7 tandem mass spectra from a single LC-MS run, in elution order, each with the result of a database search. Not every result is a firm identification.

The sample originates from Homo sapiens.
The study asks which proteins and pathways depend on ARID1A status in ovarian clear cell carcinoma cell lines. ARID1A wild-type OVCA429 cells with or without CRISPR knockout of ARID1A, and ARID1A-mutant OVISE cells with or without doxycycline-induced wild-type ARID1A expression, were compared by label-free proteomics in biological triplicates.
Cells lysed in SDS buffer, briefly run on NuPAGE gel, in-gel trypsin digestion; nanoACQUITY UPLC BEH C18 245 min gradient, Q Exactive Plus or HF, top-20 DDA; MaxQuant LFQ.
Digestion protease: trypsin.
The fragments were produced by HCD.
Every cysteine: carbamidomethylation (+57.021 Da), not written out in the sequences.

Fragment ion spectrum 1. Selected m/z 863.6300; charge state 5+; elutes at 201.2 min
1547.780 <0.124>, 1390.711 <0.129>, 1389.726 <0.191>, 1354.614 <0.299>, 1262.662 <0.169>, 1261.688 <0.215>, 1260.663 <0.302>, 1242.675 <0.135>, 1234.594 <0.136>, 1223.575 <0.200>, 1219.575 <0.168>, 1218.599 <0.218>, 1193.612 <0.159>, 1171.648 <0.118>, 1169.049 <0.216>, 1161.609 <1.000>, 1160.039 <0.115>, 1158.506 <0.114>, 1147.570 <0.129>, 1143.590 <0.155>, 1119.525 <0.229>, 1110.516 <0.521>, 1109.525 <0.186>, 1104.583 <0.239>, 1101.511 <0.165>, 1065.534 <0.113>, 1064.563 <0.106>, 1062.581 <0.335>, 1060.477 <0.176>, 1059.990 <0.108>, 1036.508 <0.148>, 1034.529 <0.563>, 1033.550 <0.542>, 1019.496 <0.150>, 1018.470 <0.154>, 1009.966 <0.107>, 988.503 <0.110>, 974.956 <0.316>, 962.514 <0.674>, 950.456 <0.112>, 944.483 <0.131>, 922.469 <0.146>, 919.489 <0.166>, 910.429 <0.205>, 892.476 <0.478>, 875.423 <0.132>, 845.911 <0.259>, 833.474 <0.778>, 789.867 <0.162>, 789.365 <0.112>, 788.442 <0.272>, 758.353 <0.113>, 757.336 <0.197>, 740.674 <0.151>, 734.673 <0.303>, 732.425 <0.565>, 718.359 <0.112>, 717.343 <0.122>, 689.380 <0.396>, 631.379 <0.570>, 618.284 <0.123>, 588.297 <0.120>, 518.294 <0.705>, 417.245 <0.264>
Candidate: NREELDKYWSQQIEESTTVVTTQSAEVGAAETTLTELR isolated at M+1 [highly likely]
Monoisotopic mass: 4312.0983 Da; Source protein: Keratin, type I cytoskeletal 18 (KRT18, P05783); Organism: Homo sapiens
Peaks accounted for: {"y3": 417.25, "y4": 518.29, "y5": 631.38, "y6": 732.43, "b6": 757.34, "b12 2+": 789.37, "b12 2+ isotope": 789.87, "y7": 833.47, "b13 2+": 845.91, "b14 2+": 910.43, "y8": 962.51, "b15 2+": 974.96, "b16-NH3 2+": 1009.97, "b16 2+": 1018.47, "y9": 1033.55, "b17-H2O 2+": 1059.99, "b17-NH3 2+": 1060.48, "y10": 1104.58, "b18-H2O 2+": 1110.52, "b18 2+": 1119.53, "y11-H2O": 1143.59, "b19-H2O 2+": 1160.04, "y11": 1161.61, "b19 2+": 1169.05, "b20 2+": 1218.60, "b9": 1234.59, "y12-H2O": 1242.68, "y12": 1260.66, "y13": 1389.73, "y15": 1547.78}

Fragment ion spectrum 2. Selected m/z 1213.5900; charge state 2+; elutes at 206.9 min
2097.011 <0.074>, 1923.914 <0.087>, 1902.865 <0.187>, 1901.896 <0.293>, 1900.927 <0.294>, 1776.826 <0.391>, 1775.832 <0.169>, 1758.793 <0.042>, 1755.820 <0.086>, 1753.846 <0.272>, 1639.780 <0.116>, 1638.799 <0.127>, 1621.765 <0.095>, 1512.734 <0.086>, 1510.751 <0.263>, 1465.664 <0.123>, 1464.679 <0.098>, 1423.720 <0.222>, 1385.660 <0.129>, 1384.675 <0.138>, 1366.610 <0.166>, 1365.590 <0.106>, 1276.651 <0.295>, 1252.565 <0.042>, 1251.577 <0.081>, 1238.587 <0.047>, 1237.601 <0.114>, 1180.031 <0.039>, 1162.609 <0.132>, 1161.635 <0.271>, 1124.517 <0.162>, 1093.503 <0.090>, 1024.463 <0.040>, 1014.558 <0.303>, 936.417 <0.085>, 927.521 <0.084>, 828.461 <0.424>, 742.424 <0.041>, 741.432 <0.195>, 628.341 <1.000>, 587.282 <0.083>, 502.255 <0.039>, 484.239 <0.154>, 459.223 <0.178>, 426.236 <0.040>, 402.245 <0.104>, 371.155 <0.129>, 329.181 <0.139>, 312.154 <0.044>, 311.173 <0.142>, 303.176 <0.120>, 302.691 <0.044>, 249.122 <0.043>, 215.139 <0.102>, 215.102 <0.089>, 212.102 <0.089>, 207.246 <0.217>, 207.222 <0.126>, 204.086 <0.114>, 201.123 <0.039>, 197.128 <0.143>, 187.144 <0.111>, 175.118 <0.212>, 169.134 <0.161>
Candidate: TLNPVFDQSFDFSVSLPEVQR isolated at M+1 [highly likely] or TLNPVFDQ(+0.98)SFDFSVSLPEVQR [less likely]
Monoisotopic mass: 2424.1961 Da; Source protein: Extended synaptotagmin-2 (ESYT2, A0FGR8); Organism: Homo sapiens
Peaks accounted for, taking the likeliest candidate: {"y1": 175.12, "a2": 187.14, "b2-H2O": 197.13, "internal SL": 201.12, "internal NP": 212.10, "b2": 215.14, "y2": 303.18, "b3-H2O": 311.17, "b3-NH3": 312.15, "b3": 329.18, "y3": 402.25, "b4": 426.24, "internal PVFD": 459.22, "internal PVFDQ": 587.28, "y5": 628.34, "y6": 741.43, "y7": 828.46, "y8": 927.52, "y9": 1014.56, "y10": 1161.64, "y11": 1276.65, "y12": 1423.72, "y13": 1510.75, "y14-NH3": 1621.77, "y14": 1638.80, "y15": 1753.85, "y16": 1900.93, "y18": 2097.01}

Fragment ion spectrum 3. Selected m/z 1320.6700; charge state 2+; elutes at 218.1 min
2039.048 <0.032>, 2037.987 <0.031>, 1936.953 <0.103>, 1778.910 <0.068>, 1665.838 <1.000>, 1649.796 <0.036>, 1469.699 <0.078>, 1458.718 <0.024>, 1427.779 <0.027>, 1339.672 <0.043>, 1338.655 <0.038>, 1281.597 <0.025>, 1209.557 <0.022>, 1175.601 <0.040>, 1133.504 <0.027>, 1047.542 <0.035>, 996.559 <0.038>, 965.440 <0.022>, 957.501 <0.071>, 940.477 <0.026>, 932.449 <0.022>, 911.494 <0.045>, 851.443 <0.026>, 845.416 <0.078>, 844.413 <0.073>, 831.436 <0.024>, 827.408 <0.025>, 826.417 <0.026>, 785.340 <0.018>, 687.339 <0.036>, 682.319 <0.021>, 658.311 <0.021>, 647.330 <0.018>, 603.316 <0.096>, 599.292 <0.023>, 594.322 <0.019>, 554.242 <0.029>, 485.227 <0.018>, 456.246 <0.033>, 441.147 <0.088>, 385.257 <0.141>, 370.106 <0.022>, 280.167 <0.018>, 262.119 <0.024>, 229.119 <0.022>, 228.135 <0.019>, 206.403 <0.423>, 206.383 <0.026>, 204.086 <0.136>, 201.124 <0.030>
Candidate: DLLNFTGTIPVMYQGNTYNIPIR [almost certain]
Monoisotopic mass: 2639.3418 Da; Source protein: Ubiquitin-conjugating enzyme E2 variant 3 (UEVLD, Q8IX04); Organism: Homo sapiens
Peaks accounted for: {"a2": 201.12, "b2": 229.12, "internal NF": 262.12, "y3": 385.26, "b4": 456.25, "b5": 603.32, "b6-NH3": 687.34, "b8-H2O": 844.41, "b8-NH3": 845.42, "y16 2+": 940.48, "b9-H2O": 957.50, "y9": 1047.54, "y10": 1175.60, "y11": 1338.66, "y12": 1469.70, "y14": 1665.84, "y15": 1778.91, "y17": 1936.95, "y18": 2037.99}

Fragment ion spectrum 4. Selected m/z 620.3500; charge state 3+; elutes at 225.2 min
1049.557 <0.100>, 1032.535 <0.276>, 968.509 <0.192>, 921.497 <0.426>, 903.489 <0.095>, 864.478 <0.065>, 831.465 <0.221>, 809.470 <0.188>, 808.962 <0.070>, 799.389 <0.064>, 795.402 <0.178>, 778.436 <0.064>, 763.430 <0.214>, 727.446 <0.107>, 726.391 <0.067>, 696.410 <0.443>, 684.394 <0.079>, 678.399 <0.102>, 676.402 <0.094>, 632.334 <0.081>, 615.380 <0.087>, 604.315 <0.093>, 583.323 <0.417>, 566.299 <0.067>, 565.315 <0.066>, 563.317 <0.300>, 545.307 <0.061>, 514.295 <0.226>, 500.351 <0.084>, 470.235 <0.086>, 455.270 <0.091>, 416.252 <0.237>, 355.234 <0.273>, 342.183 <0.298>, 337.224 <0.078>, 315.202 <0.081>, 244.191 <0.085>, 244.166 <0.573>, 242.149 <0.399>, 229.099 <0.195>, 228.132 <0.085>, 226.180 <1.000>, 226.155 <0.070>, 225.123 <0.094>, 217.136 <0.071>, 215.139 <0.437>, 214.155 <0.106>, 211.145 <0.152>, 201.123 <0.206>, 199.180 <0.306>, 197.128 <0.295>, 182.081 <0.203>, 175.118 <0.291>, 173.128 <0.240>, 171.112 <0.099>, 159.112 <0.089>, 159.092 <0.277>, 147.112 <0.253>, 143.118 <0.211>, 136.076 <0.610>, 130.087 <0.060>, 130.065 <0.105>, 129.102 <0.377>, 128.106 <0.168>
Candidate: QLLPMLLQGTSIFTAPK isolated at M+1 [highly likely] or QLLPMLLQ(+0.98)GTSIFTAPK [less likely]
Monoisotopic mass: 1857.0434 Da; Source protein: Helicase MOV-10 (MOV10, Q9HCE1); Organism: Homo sapiens
Peaks accounted for, taking the likeliest candidate: {"y1-H2O": 129.10, "y1-NH3": 130.09, "y1": 147.11, "a2": 214.16, "b2-NH3": 225.12, "y2-H2O": 226.16, "b2": 242.15, "y2": 244.17, "y3": 315.20, "b3-H2O": 337.22, "internal LPM": 342.18, "b3": 355.23, "y4": 416.25, "internal LLPM": 455.27, "y5-H2O": 545.31, "y5": 563.32, "b5-H2O": 565.32, "b5-NH3": 566.30, "b5": 583.32, "y6": 676.40, "b6-H2O": 678.40, "b6": 696.41, "y7": 763.43, "y15 2+": 808.96, "y15 2+ isotope": 809.47, "y8": 864.48, "y9-H2O": 903.49, "y9": 921.50, "y10-NH3": 1032.54, "y10": 1049.56}

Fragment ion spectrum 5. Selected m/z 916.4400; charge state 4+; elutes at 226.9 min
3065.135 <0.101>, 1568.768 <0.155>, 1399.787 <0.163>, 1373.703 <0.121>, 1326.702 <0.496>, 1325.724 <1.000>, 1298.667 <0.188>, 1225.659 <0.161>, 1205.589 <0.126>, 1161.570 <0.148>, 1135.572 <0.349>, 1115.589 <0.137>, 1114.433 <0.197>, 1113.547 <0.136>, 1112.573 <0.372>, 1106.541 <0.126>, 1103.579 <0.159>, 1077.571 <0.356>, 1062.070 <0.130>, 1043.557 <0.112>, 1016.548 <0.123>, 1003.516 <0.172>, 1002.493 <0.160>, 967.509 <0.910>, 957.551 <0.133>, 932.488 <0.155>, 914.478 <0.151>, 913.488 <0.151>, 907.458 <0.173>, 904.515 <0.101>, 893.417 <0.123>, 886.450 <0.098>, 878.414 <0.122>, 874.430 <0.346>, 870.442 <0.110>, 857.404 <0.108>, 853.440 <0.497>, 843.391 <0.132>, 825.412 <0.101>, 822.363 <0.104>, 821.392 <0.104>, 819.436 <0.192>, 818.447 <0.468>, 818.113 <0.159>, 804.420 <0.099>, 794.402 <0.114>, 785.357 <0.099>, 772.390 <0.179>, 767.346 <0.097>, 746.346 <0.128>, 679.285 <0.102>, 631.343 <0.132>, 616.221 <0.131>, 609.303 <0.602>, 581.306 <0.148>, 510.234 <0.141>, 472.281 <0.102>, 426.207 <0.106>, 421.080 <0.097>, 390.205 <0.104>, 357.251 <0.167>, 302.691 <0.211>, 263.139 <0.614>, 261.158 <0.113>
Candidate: DEQDGASAETEPWAAAVPPEWVPIIQQDIQSQR isolated at M+1 [highly likely]
Monoisotopic mass: 3660.7332 Da; Source protein: Large proline-rich protein BAG6 (BAG6, P46379); Organism: Homo sapiens
Peaks accounted for: {"y3": 390.21, "internal PPEW": 510.23, "internal PPEWV": 609.30, "b6": 616.22, "y5": 631.34, "y7-NH3": 857.40, "y14 2+": 870.44, "y7": 874.43, "y16 2+": 967.51, "y8": 1002.49, "y18-H2O 2+": 1043.56, "y9": 1115.59, "y11": 1325.72}

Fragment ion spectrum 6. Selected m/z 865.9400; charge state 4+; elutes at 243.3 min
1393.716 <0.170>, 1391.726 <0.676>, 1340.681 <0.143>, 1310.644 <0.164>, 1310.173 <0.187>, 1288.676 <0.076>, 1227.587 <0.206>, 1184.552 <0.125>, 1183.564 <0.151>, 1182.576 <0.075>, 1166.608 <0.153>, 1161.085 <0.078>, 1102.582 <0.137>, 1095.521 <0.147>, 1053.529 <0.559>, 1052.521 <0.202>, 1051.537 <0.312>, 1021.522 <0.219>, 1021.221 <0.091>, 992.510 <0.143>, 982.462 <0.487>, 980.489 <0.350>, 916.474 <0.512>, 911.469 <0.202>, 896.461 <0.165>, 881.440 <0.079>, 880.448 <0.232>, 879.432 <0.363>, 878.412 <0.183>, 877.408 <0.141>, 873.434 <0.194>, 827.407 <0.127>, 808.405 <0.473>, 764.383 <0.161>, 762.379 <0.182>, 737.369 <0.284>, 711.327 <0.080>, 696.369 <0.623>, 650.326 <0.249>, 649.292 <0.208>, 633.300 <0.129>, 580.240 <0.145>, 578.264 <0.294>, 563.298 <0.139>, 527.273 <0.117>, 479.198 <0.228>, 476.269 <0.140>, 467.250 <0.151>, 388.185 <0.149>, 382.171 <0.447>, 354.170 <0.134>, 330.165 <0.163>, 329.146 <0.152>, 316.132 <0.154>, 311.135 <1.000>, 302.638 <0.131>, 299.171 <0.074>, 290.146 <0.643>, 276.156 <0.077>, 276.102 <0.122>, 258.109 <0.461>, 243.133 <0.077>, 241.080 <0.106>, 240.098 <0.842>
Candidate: EQAASELIGQLYDHITEAVPQLHGEVLLDDR isolated at M+1 [more likely than not] or EQAASELIGQ(+0.98)LYDHITEAVPQLHGEVLLDDR [less likely]
Source protein: Probable proline--tRNA ligase, mitochondrial (PARS2, Q7L3T8); Organism: Homo sapiens
Peaks accounted for, taking the likeliest candidate: {"b2-H2O": 240.10, "b2-NH3": 241.08, "internal EL": 243.13, "b2": 258.11, "y2": 290.15, "internal IGQ": 299.17, "b3-H2O": 311.14, "b3": 329.15, "internal SEL": 330.17, "b4-H2O": 382.17, "y9 2+": 527.27, "y12 2+": 696.37, "b7-H2O": 711.33, "y23 3+": 873.43, "b9-H2O": 881.44, "y16 2+": 896.46, "y8": 916.47, "y18 2+": 1021.52, "y9": 1053.53, "y10": 1166.61, "y12": 1391.73}

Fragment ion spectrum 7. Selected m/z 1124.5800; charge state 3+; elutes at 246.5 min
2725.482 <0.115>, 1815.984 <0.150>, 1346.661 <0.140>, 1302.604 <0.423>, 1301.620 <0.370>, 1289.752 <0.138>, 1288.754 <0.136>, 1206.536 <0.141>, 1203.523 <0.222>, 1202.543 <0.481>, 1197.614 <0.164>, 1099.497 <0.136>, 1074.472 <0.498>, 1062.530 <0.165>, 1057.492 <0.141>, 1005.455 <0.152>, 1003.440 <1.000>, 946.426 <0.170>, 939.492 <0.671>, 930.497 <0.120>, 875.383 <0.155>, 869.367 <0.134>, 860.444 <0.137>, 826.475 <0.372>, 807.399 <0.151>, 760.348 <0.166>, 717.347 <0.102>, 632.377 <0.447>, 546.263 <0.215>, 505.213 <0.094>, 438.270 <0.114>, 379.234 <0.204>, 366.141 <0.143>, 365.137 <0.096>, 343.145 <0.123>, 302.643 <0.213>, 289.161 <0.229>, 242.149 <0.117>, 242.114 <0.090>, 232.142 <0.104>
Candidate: GNTPLWLAANGGHLDVVQLLVQAGADVDAADNR isolated at M+1 [more likely than not] or GNTPLWLAAN(+0.98)GGHLDVVQLLVQAGADVDAADNR [less likely]
Source protein: Ankyrin repeat domain-containing protein 17 (ANKRD17, O75179); Organism: Homo sapiens
Peaks accounted for, taking the likeliest candidate: {"y2": 289.16, "y5": 546.26, "y7": 760.35, "y8": 875.38, "y9": 946.43, "y10": 1003.44, "y11": 1074.47, "y12": 1202.54, "y13": 1301.62}